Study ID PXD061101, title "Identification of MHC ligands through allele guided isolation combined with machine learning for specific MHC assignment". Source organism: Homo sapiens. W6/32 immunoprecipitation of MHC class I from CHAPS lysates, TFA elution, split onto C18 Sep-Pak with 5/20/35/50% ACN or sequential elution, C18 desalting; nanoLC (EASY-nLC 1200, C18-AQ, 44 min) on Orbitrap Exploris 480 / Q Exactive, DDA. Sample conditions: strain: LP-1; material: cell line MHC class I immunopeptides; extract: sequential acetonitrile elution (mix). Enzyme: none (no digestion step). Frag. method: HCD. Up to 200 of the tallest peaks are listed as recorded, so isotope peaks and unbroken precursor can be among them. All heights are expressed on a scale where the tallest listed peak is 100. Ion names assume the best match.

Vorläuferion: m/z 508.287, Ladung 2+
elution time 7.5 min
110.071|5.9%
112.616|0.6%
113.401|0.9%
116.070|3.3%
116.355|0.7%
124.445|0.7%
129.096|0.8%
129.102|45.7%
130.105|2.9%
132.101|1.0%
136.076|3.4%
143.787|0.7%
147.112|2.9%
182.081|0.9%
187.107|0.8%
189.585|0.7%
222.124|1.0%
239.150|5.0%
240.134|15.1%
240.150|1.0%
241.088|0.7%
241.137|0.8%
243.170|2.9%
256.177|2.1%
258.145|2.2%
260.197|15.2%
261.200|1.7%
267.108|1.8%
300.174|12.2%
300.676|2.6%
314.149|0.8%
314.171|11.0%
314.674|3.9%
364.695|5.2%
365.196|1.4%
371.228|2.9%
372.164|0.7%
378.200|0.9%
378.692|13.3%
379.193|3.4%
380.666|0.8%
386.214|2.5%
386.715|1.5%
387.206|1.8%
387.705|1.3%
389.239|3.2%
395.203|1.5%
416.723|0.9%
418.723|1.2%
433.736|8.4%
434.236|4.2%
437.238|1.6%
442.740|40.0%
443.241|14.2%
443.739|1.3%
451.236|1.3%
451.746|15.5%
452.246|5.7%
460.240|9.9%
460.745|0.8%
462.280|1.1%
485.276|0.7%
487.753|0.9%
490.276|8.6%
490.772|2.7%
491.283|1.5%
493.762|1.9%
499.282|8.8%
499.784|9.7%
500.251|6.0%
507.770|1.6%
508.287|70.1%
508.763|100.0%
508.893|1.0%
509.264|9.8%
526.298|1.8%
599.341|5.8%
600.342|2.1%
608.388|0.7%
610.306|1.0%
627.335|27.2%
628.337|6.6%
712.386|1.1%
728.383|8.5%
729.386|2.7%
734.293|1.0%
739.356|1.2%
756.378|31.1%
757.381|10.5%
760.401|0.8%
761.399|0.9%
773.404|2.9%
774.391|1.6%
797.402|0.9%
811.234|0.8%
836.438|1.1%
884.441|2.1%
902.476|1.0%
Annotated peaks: y1 132.101, y2 260.197, y3 389.239, y4 526.298, y6 760.401, b2 256.177, b4 490.276, b5 627.335, b5++ 314.171, b6 756.378, b6++ 378.692, b7++ 442.740, y2-NH3 243.170, y3-H2O 371.228, b2-NH3 239.150, b5-NH3 610.306, b6-NH3 739.356, b7-H2O++ 433.736, a4 462.280, a5 599.341, a6 728.383, precursor-H2O++ 499.282, precursor++ 508.287, EK-H2O internal 240.134, EK internal 258.145, HE internal 267.108, YAH internal 372.164, HEK internal 395.203, immonium H 110.071, immonium Y 136.076, EK-H2O internal isotope 241.137, y2 isotope 261.200, b5++ isotope 314.674, b6++ isotope 379.193, b7-H2O++ isotope 434.236, b7++ isotope 443.241, b7++ 2nd isotope 443.739, b4 isotope 491.283, precursor-H2O++ isotope 499.784, a5 isotope 600.342, b5 isotope 628.337, a6 isotope 729.386, b6 isotope 757.381
Candidate sequences:
1) VRYAHEKL (probable)
PTMs: none
Chemical formula: C46H74N14O12
Theoretical neutral mass: 1014.5611 Da
Cleavages seen: 5 of 7
Source protein: Alanine--tRNA ligase, cytoplasmic (AARS1, P49588)
Taxon: Homo sapiens
Observed mass: 1014.559 Da
Order taken from the database: V1-R2, Y3-A4